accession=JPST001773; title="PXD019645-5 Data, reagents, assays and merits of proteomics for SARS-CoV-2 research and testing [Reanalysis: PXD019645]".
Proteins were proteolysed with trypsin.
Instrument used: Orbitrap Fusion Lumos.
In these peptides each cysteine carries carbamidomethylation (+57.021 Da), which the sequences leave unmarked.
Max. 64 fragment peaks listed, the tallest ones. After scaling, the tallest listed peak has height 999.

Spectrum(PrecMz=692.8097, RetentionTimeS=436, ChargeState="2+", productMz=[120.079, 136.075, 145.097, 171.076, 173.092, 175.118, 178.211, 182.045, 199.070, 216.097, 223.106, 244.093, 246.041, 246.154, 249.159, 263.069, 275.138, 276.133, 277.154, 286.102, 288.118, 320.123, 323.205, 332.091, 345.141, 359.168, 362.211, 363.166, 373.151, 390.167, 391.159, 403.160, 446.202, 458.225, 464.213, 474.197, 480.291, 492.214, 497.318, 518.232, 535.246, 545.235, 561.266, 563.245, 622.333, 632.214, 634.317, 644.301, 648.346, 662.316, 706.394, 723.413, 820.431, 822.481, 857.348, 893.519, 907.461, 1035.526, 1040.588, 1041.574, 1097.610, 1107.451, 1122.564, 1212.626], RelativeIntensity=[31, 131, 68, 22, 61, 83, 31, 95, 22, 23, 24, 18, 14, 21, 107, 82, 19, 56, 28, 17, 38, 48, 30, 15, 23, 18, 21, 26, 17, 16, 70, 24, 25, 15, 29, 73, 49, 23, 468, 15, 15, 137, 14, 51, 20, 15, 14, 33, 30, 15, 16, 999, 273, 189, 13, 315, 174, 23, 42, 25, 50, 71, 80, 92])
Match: DM[+15.9949]SQSPTSNFVR
Assignment confidence: firm, 99%
Modifications: oxidation on M2 | Molecular formula: C56H89N17O22S | Calculated monoisotopic mass: 1383.6089 Da | Explained intensity: 17% | Cleavages seen: 6 of 11 | Measured neutral mass: 1383.605 Da | Order not fixed by the main ion series: D1-M2, P6-T7, S8-V11
Peak annotations: 175.118 = y1 | 622.333 = y5 | 820.431 = y7 | 907.461 = y8 | 1035.526 = y9 | 1122.564 = y10 | 263.069 = b2 | 199.070 = b2-CH4SO | 286.102 = b3-CH4SO | 332.091 = b3-H2O | 120.079 = immonium F